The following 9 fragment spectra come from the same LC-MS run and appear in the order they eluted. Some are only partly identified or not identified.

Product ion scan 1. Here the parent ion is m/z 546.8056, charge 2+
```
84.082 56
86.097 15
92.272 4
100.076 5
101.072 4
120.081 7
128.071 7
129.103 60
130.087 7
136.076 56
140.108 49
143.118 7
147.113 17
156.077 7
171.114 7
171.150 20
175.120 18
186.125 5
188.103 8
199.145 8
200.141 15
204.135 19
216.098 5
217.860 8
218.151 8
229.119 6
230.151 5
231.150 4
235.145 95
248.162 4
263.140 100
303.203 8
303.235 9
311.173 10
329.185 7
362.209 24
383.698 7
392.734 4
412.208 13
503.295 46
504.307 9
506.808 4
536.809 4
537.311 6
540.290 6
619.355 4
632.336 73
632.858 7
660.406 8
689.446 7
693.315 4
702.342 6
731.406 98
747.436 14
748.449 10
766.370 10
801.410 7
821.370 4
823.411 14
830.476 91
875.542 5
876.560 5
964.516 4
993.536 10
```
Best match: VYVVEGSK[Propionyl]R
Confidence in the match: 90%
Competing matches: none found
Intensity explained: 56%
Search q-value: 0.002
Protein match: CAAX prenyl protease 1 homolog (ZMPSTE24, O75844)
Protein's organism: Homo sapiens
What each peak is:
- y1, 175.120
- y4, 503.295
- y5, 632.336
- y6, 731.406
- y7, 830.476
- y8, 993.536
- b2, 263.140
- b3, 362.209
- a2, 235.145
- int VV-CO, 171.150
- int VV, 199.145
- int VE, 229.119
- int GSK[Propionyl]-H2O, 311.173
- int GSK[Propionyl], 329.185
- Imm-Y, 136.076

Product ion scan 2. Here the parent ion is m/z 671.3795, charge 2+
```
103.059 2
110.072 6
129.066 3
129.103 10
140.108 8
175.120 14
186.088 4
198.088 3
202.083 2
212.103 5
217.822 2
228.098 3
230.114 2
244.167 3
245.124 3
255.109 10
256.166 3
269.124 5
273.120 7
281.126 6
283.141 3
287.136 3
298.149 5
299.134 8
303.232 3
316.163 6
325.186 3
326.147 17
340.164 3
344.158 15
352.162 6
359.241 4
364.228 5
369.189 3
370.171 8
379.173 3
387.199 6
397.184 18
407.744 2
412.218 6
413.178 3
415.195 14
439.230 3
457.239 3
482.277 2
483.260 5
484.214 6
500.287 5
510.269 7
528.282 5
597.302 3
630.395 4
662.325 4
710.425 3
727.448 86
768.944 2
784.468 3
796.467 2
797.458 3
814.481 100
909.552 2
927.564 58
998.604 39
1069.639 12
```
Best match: AGGSAALSPSK[Propionyl]K[Propionyl]R
Confidence in the match: 90%
Competing matches: none found
Intensity explained: 78%
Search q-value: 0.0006
Protein match: Histone H1.10 (H1-10, Q92522)
Protein's organism: Homo sapiens
What each peak is:
- y1, 175.120
- y2, 359.241
- y4, 630.395
- y5, 727.448
- y6, 814.481
- y6++, 407.744
- y7, 927.564
- y8, 998.604
- y9, 1069.639
- b2, 129.066
- b3, 186.088
- b4, 273.120
- b5, 344.158
- b6, 415.195
- b7, 528.282
- y5-NH3, 710.425
- y6-H2O, 796.467
- y6-NH3, 797.458
- y7-H2O, 909.552
- b4-H2O, 255.109
- b5-H2O, 326.147
- b6-H2O, 397.184
- b7-H2O, 510.269
- b8-H2O, 597.302
- b11-H2O++, 483.260
- a4, 245.124
- a5, 316.163
- a6, 387.199
- a7, 500.287
- int GGS, 202.083
- int SAA-H2O, 212.103
- int SAA, 230.114
- int AAL, 256.166
- int GSAA, 287.136

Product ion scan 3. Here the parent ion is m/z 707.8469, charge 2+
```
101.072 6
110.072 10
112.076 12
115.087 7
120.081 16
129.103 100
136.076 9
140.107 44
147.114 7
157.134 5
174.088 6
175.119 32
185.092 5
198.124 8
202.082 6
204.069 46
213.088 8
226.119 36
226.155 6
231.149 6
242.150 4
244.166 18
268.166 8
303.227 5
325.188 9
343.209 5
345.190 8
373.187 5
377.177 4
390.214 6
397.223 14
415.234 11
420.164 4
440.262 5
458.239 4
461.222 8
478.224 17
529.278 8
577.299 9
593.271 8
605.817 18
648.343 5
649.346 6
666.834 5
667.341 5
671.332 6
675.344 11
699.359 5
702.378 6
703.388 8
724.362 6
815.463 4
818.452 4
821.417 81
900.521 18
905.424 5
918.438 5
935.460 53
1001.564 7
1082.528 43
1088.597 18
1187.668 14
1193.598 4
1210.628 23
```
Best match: M[Oxidation]K[Propionyl]FNPFVTSDR selected as M+1
Confidence in the match: 90%
Competing matches: none found
Intensity explained: 36%
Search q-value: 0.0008
What each peak is:
- y1, 175.119
- y3, 377.177
- y4, 478.224
- y5, 577.299
- y6, 724.362
- y7, 821.417
- y8, 935.460
- y9, 1082.528
- b4, 593.271
- b2-CH4SO, 268.166
- b3-CH4SO, 415.234
- b3-H2O, 461.222
- b4-CH4SO, 529.278
- precursor-CH4SO++, 675.344
- int NPFV, 458.239
- Imm-F, 120.081

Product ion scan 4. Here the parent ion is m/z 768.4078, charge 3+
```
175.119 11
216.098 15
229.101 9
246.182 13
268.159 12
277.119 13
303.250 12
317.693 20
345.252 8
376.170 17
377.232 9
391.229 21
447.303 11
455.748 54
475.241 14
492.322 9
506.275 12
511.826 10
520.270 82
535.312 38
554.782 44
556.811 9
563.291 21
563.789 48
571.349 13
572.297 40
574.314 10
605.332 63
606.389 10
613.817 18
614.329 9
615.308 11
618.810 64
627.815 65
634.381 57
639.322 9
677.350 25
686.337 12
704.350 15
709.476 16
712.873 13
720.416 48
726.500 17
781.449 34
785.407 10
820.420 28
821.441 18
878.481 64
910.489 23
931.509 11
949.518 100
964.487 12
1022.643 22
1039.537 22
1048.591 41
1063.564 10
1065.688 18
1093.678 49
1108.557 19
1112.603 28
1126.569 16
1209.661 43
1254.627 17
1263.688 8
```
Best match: K[Propionyl]RGHVFEESQVAGTPMFVVK selected as M+1
Confidence in the match: 45%
Competing matches: [Propionyl]-KRGHVFEESQVAGTPMFVVK selected as M+1, probability 30%
The peaks do not settle the modification site.
What each peak is (best match):
- y2, 246.182
- y3, 345.252
- y4, 492.322
- y6, 720.416
- y8, 878.481
- y9, 949.518
- y10, 1048.591
- y12, 1263.688
- b4, 535.312
- b4++, 268.159
- b5, 634.381
- b5++, 317.693
- b6, 781.449
- b6++, 391.229
- b7, 910.489
- b7++, 455.748
- b8, 1039.537
- b8++, 520.270
- b9, 1126.569
- b9++, 563.789
- b10, 1254.627
- b10++, 627.815
- b11++, 677.350
- b12++, 712.873
- y9-H2O, 931.509
- b9-H2O, 1108.557
- b9-H2O++, 554.782
- b10-H2O++, 618.810
- b12-NH3++, 704.350
- a5, 606.389
- int SQ, 216.098
- int PM, 229.101
- int FE, 277.119
- int PMF, 376.170
- int PMFV, 475.241

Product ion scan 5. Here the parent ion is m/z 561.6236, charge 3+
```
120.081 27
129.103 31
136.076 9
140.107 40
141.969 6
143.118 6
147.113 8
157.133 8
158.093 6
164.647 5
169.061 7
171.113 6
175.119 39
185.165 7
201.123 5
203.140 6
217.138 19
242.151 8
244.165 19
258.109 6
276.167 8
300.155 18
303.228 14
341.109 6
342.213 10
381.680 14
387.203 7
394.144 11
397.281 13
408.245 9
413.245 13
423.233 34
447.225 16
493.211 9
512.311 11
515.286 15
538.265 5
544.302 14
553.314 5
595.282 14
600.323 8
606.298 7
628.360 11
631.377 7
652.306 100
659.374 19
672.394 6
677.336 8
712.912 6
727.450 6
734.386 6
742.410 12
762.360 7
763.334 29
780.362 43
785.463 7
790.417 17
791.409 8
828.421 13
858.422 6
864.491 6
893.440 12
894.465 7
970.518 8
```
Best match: VIK[Propionyl]DFMIQGGDFTR
Confidence in the match: 90%
Competing matches: none found
Intensity explained: 54%
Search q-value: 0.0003
Protein match: Peptidyl-prolyl cis-trans isomerase B (PPIB, P23284)
Protein's organism: Homo sapiens
What each peak is:
- y1, 175.119
- y2, 276.167
- y3, 423.233
- y4, 538.265
- y5, 595.282
- y6, 652.306
- y7, 780.362
- y8, 893.440
- y8++, 447.225
- b3, 397.281
- b4, 512.311
- b5, 659.374
- b6, 790.417
- y1-NH3, 158.093
- y7-H2O, 762.360
- y7-NH3, 763.334
- y7-H2O++, 381.680
- b6-NH3++, 387.203
- a2, 185.165
- a5, 631.377
- int IQ, 242.151
- int K[Propionyl]D, 300.155
- int DFM, 394.144
- Imm-F, 120.081

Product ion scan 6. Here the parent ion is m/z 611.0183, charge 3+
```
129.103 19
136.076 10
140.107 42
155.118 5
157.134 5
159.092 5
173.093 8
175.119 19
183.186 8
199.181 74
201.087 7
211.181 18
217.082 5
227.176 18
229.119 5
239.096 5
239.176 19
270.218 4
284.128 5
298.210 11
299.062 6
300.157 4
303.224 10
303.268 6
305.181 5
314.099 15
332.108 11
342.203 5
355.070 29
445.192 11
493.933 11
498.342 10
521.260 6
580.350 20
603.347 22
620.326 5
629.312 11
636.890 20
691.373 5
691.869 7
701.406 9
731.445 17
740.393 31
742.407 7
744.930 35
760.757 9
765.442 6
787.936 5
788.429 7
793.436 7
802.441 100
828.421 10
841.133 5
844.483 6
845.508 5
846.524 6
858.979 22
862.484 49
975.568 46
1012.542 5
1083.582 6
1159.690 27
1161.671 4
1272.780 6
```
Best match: LLDSEIK[Propionyl]IMKSEVLR selected as M+1
Confidence in the match: 90%
Competing matches: none found
Intensity explained: 58%
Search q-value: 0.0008
Protein match: 26S proteasome regulatory subunit 6A (PSMC3, P17980)
Protein's organism: Homo sapiens
What each peak is:
- y1, 175.119
- y5, 603.347
- y6, 731.445
- y7, 862.484
- y8, 975.568
- y9, 1159.690
- y9++, 580.350
- y10, 1272.780
- y10++, 636.890
- y11++, 701.406
- y12++, 744.930
- y13++, 802.441
- y14++, 858.979
- b2, 227.176
- b3, 342.203
- y13-H2O++, 793.436
- a2, 199.181
- int SE, 217.082
- int LD, 229.119
- int DSE-H2O, 314.099
- int DSE, 332.108
- int LDSE, 445.192

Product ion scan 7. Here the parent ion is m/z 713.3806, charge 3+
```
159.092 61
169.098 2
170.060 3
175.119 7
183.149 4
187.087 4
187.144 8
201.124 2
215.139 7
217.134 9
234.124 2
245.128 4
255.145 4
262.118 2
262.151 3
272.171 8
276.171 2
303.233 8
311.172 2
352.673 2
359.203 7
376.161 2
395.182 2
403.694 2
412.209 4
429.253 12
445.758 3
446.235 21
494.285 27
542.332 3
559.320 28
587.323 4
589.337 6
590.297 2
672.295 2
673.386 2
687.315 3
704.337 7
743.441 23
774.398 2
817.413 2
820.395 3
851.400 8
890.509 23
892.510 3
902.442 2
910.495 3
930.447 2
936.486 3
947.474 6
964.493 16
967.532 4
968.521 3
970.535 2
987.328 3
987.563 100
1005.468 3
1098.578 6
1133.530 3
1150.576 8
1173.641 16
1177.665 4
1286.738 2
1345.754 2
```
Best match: FKEANNFLWPFK[Propionyl]LSSPR selected as M+1
Confidence in the match: 90%
Competing matches: none found
Intensity explained: 80%
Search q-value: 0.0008
Protein match: Large ribosomal subunit protein uL30 (RPL7, P18124)
Protein's organism: Homo sapiens
What each peak is:
- y1, 175.119
- y2, 272.171
- y3, 359.203
- y4, 446.235
- y5, 559.320
- y6, 743.441
- y7, 890.509
- y7++, 445.758
- y8, 987.563
- y8++, 494.285
- y9, 1173.641
- y9++, 587.323
- y10, 1286.738
- b2, 276.171
- b5, 590.297
- b6, 704.337
- b6++, 352.673
- b7, 851.400
- b8, 964.493
- b9, 1150.576
- y2-NH3, 255.145
- y8-NH3, 970.535
- b6-NH3, 687.315
- b8-NH3, 947.474
- b9-NH3, 1133.530
- int LS, 201.124
- int PF-CO, 217.134
- int NF-CO, 234.124
- int PF, 245.128
- int NF, 262.118
- int NNF, 376.161
- int PFK[Propionyl], 429.253
- int PFK[Propionyl]L, 542.332
- Imm-W, 159.092

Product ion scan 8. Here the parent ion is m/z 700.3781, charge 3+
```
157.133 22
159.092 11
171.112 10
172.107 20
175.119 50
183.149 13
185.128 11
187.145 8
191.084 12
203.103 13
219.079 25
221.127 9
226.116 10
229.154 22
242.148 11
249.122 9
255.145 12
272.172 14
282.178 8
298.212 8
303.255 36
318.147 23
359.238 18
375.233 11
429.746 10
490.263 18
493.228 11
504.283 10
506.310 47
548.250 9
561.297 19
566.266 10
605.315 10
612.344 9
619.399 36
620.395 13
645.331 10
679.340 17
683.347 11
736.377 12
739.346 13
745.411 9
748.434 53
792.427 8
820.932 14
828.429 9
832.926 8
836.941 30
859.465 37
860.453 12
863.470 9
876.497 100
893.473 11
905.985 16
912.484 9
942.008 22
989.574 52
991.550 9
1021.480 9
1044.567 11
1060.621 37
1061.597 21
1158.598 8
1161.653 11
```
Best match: M[Oxidation]AVTFIGNSTAIQELFK[Propionyl]R selected as M+1
Confidence in the match: 90%
Competing matches: none found
Intensity explained: 55%
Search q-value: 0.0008
Protein match: Tubulin beta chain (TUBB, P07437)
Protein's organism: Homo sapiens
What each peak is:
- y1, 175.119
- y2, 359.238
- y3, 506.310
- y4, 619.399
- y5, 748.434
- y6, 876.497
- y7, 989.574
- y8, 1060.621
- y9, 1161.653
- b2, 219.079
- b3, 318.147
- b5, 566.266
- b6, 679.340
- b7, 736.377
- y6-NH3, 859.465
- y6-H2O++, 429.746
- b5-H2O, 548.250
- b10-NH3, 1021.480
- a2, 191.084
- int AI-CO, 157.133
- int AV, 171.112
- int AI, 185.128
- int TF-CO, 221.127
- int IQ, 242.148
- int TF, 249.122

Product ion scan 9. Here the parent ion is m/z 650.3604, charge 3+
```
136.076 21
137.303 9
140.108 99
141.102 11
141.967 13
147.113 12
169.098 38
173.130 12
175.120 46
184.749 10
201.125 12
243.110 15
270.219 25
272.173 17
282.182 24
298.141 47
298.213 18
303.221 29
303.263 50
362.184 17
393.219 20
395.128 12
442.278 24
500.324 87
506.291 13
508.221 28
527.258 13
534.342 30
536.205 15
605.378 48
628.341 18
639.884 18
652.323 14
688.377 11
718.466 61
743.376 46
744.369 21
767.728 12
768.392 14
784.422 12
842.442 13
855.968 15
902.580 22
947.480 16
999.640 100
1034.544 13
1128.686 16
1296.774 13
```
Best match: AGNFYVPAEPK[Propionyl]LAFVIR selected as M+1
Confidence in the match: 90%
Competing matches: none found
Intensity explained: 42%
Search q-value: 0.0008
Protein match: Large ribosomal subunit protein uL30 (RPL7, P18124)
Protein's organism: Homo sapiens
What each peak is:
- y1, 175.120
- y4, 534.342
- y5, 605.378
- y6, 718.466
- y7, 902.580
- y8, 999.640
- y8++, 500.324
- y9, 1128.686
- y11, 1296.774
- b3, 243.110
- y11-H2O++, 639.884
- int PAE, 298.141
- Imm-Y, 136.076

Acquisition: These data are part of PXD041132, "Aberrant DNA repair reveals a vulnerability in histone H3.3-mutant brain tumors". This one is from Homo sapiens. Total extracts run on SDS-PAGE; histone and SNAP-H3.3 bands excised, propionylated, trypsin digested, C8 StageTip cleaned; C18 nanoLC 50-min gradient, Q Exactive HF DDA top10. Recorded for this sample: strain: U2OS; material: cells (histone gel bands from total extract). Proteolytic enzyme: trypsin. Which instrument and fragmentation? Q Exactive HF and HCD.